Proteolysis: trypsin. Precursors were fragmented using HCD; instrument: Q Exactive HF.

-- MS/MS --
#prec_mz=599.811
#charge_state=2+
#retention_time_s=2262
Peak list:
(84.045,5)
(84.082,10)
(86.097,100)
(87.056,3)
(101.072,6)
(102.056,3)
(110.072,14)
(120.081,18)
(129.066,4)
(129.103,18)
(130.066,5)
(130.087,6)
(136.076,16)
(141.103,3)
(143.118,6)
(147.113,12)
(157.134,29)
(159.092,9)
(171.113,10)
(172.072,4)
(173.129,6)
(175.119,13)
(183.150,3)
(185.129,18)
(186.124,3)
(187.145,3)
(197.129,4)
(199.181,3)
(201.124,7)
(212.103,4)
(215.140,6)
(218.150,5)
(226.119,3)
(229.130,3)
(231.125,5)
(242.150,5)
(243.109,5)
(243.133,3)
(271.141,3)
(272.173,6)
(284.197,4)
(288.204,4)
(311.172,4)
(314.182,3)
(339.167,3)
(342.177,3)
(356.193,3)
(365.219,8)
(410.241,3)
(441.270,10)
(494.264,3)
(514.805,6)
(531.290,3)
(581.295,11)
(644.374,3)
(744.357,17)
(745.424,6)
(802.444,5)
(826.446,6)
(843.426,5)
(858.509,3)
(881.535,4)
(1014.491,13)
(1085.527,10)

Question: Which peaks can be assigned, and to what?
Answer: 147.11 y1 | 218.15 y2 | 365.22 y3 | 494.26 y4 | 581.30 y5 | 744.36 y6 | 843.43 y7 | 1014.49 y9 | 1085.53 y10 | 185.13 b2 | 242.15 b3 | 356.19 b4 | 129.10 y1-H2O | 130.09 y1-NH3 | 201.12 y2-NH3 | 339.17 b4-NH3 | 157.13 a2 | 101.07 internal AG-CO | 129.07 internal AG | 172.07 internal GN | 243.11 internal AGN | 271.14 internal GNV | 342.18 internal AGNV | 84.05 immonium E-H2O | 84.08 immonium K-NH3 | 86.10 immonium L/I | 87.06 immonium N | 102.06 immonium E | 120.08 immonium F | 136.08 immonium Y

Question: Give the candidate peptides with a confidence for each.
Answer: {"IAGNVYSEFAK": "99%"}